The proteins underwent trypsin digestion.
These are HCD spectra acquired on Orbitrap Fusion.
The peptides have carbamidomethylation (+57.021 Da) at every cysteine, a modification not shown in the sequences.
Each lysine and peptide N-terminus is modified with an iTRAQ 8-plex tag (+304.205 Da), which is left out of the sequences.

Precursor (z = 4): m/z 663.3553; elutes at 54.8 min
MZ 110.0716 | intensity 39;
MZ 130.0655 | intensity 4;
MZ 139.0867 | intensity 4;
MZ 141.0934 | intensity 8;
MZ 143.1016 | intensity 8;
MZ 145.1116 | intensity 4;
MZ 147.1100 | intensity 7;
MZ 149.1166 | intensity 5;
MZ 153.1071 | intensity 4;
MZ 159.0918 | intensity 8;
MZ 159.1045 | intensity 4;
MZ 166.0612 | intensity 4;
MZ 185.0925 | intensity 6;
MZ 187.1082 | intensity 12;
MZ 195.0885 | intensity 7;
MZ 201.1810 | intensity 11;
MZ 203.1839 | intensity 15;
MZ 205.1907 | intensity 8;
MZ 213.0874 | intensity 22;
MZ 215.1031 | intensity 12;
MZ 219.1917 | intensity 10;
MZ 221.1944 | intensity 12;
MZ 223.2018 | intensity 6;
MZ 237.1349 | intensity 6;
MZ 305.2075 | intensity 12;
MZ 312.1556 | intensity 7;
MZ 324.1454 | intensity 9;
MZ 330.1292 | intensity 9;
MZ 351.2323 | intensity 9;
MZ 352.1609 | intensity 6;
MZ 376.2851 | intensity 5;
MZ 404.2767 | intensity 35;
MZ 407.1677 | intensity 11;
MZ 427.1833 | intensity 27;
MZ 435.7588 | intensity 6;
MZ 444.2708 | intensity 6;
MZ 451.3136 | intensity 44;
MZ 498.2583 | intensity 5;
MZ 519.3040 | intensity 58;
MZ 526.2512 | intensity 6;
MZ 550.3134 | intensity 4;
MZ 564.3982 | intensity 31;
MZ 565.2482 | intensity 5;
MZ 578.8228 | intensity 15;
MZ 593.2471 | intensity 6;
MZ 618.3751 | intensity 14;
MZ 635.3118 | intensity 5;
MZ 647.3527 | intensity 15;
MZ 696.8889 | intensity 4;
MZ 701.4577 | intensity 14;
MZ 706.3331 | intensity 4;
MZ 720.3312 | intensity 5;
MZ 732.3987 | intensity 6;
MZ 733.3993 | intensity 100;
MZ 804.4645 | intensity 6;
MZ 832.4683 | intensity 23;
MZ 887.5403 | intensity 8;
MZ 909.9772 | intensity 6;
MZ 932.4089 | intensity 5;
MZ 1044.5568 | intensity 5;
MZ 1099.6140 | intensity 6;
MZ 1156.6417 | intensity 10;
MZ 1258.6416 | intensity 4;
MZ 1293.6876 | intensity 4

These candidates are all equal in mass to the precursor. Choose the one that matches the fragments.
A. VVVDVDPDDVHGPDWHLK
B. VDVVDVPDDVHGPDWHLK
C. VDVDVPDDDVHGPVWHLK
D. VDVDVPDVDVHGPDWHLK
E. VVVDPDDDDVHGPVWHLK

D
Per candidate, the matched b and y ions number 15 for A, 19 for B, 13 for C, 21 for D and 8 for E.

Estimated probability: 99%
Ions assigned: Imm-H 110.0716, Imm-W 159.0918, int PD-CO 185.0925, int DV-CO 187.1082, int HG 195.0885, int PD 213.0874, int DV 215.1031, int VH 237.1349, int DVP 312.1556, int WH 324.1454, int DVD 330.1292, y3++ 351.2323, int DVH 352.1609, a1 376.2851, b1 404.2767, int HGPD 407.1677, int DVPD 427.1833, y4-NH3++ 435.7588, y4++ 444.2708, y1 451.3136, b2 519.3040, int PDVDV 526.2512, y6++ 550.3134, y2 564.3982, y7++ 578.8228, b3 618.3751, y8++ 647.3527, y9++ 696.8889, y3 701.4577, b4 733.3993, b5 832.4683, y4 887.5403, y13++ 909.9772, b7 1044.5568, y6 1099.6140, y7 1156.6417, b9 1258.6416, y8 1293.6876